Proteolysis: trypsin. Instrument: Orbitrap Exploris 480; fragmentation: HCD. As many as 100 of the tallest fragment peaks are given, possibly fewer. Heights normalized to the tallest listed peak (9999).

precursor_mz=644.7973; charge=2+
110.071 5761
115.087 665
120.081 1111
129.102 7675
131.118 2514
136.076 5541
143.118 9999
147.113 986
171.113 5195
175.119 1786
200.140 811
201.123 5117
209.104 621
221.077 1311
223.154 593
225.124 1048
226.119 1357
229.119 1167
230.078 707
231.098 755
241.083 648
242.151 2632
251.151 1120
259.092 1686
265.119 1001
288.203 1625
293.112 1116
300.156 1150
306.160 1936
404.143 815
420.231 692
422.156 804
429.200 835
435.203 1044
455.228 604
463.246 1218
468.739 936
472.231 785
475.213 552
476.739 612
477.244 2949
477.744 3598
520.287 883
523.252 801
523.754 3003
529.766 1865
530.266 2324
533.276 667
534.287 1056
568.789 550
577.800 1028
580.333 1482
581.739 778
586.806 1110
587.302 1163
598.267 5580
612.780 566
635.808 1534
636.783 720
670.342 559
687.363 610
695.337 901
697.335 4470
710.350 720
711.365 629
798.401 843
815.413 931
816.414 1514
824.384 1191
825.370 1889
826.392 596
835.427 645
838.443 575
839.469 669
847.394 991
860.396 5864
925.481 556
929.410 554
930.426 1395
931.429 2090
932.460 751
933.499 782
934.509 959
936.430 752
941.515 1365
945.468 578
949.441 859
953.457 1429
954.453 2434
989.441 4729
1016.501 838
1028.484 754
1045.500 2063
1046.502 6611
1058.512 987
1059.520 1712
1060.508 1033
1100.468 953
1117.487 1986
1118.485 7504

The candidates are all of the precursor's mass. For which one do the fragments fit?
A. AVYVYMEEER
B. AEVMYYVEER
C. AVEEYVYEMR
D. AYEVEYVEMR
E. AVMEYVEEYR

Selected: C, AVEEYVYEMR.

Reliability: near certain, 99%
Marked peaks: 136.076 [Imm-Y] | 143.118 [a2] | 171.113 [b2] | 175.119 [y1] | 300.156 [b3] | 306.160 [y2] | 404.143 [EEY-H2O internal] | 422.156 [EEY internal] | 429.200 [b4] | 435.203 [y3] | 598.267 [y4] | 697.335 [y5] | 860.396 [y6] | 989.441 [y7] | 1100.468 [y8-H2O] | 1118.485 [y8]